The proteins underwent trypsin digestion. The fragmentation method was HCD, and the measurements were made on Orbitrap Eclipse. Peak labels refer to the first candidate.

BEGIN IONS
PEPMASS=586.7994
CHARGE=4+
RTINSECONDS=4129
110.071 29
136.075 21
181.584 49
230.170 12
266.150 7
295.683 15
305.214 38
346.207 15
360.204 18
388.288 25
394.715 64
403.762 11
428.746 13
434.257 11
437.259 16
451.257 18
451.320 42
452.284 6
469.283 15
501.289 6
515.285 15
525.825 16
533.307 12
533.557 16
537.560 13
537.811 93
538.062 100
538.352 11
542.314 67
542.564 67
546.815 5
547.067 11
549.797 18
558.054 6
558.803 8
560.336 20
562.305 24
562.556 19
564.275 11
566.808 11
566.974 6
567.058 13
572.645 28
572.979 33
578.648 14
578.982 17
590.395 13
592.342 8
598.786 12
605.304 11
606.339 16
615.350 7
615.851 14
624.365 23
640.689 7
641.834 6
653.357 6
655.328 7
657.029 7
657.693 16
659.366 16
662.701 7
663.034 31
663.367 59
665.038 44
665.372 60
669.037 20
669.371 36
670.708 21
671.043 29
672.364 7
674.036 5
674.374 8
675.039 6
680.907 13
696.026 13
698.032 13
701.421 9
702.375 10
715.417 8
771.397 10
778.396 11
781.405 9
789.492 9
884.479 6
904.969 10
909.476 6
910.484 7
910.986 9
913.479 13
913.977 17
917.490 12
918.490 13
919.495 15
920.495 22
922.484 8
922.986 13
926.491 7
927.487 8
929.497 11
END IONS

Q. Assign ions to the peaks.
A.
451.320  y1 +K[TMTpro]
403.762  y4²⁺ +AQR
469.283  y5²⁺ +M
525.825  y6²⁺ +I
434.257  b1 +[TMTpro]-E
295.683  b2²⁺ +R
360.204  b3²⁺ +E
564.275  b6²⁺ +S[Phospho]IQ
590.395  y2-NH3
789.492  y4-NH3
560.336  y7-H3PO4²⁺
624.365  y8-H3PO4²⁺
680.907  y9-H3PO4²⁺
702.375  b3-NH3
394.715  b4-H3PO4²⁺
451.257  b5-H3PO4²⁺
515.285  b6-H3PO4²⁺
598.786  b7-H3PO4²⁺
655.328  b8-H3PO4²⁺
562.305  precursor-H3PO4⁴⁺
305.214  cleaved tag
562.556  precursor-H3PO4⁴⁺ iso1

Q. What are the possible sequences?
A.
1. [TMTpro]-ERES[Phospho]IQS[Phospho]IMAQRK[TMTpro]	99%

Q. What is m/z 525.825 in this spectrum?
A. m/z 525.825: y6²⁺, the last 6 residues (IMAQRK), charge 2+.

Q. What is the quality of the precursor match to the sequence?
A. m/z calculated: 586.7990. Resulting error: +0.7 ppm.

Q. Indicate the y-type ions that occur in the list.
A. y1, y4, y5 and y6.